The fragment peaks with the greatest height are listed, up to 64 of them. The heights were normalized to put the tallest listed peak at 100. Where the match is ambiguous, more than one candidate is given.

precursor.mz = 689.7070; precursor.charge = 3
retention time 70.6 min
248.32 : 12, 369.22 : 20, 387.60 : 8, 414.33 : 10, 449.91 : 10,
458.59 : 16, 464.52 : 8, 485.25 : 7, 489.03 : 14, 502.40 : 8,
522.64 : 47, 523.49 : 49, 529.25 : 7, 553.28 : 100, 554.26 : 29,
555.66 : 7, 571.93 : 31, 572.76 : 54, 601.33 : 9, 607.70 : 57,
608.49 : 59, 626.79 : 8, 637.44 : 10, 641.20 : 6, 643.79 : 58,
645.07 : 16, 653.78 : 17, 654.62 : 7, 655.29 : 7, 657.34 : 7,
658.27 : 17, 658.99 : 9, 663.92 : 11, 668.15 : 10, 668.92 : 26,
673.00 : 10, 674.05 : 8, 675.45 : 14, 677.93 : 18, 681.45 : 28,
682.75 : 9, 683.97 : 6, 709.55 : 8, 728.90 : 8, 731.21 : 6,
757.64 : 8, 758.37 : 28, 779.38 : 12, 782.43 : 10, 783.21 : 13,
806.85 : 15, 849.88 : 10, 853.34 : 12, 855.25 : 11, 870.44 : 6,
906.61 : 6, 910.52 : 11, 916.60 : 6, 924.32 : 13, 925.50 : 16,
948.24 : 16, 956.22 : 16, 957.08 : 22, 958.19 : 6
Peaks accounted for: 369.22 (y3); 522.64 (b10^2); 553.28 (y5); 554.26 (y5+i); 572.76 (b11^2); 607.70 (b12^2); 643.79 (b13^2); 655.29 (b5-H2O); 681.45 (y6); 782.43 (y7); 849.88 (b17^2); 853.34 (y8); 906.61 (y9-H2O); 916.60 (b8); 924.32 (y9)
Top candidate: [+229.1629]-SATPSATAAGVAATQPSPPR
Probability: 90%
Precursor error: +1.6 ppm
Bond coverage: 8 of 19
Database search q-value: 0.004
From protein: Autophagy-related protein 18 (PAPYR_7472, A0ABQ8UK71)
Taxon: Paratrimastix pyriformis

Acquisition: Source organism: Paratrimastix pyriformis. The proteins were cleaved with trypsin. Acquisition details: instrument Orbitrap Fusion, fragmentation CID. Fragment masses are of low resolution, good to about 0.5 m/z.